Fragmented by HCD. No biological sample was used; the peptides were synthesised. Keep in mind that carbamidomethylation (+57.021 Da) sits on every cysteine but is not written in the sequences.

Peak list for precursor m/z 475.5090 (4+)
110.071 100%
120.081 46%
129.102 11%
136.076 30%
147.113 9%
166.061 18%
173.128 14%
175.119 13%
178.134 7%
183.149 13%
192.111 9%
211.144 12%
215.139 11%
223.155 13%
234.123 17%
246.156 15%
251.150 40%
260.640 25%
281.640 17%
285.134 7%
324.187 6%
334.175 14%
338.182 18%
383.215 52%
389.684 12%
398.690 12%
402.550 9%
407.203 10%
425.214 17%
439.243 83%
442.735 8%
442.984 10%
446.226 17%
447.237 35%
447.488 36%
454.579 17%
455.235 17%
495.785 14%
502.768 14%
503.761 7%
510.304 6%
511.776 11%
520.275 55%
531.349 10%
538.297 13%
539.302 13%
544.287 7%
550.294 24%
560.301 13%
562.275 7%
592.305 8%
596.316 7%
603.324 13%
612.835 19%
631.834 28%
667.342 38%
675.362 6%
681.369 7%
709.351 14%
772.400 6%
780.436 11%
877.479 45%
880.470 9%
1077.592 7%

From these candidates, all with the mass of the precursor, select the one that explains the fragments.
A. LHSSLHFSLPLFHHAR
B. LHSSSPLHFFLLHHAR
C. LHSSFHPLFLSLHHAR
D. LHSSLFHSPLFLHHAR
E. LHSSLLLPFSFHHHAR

Answer: A
How many b and y ions does each candidate match? 25 for A, 11 for B, 11 for C, 20 for D and 14 for E.

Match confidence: secure
Assignments:
* 175.119 = y1
* 246.156 = y2
* 383.215 = y3
* 192.111 = y3++
* 520.275 = y4
* 260.640 = y4++
* 667.342 = y5
* 334.175 = y5++
* 877.479 = y7
* 439.243 = y7++
* 495.785 = y8++
* 1077.592 = y9
* 539.302 = y9++
* 612.835 = y10++
* 681.369 = y11++
* 454.579 = y11+++
* 550.294 = y14+++
* 447.237 = y15++++
* 251.150 = b2
* 338.182 = b3
* 425.214 = b4
* 538.297 = b5
* 675.362 = b6
* 455.235 = b8++
* 511.776 = b9++
* 560.301 = b10++
* 407.203 = b4-H2O
* 446.226 = b8-H2O++
* 502.768 = b9-H2O++
* 223.155 = a2
* 510.304 = a5
* 183.149 = LP-CO internal
* 211.144 = LP internal
* 285.134 = HF internal
* 110.071 = H immonium
* 120.081 = F immonium
* 447.488 = y15++++ iso1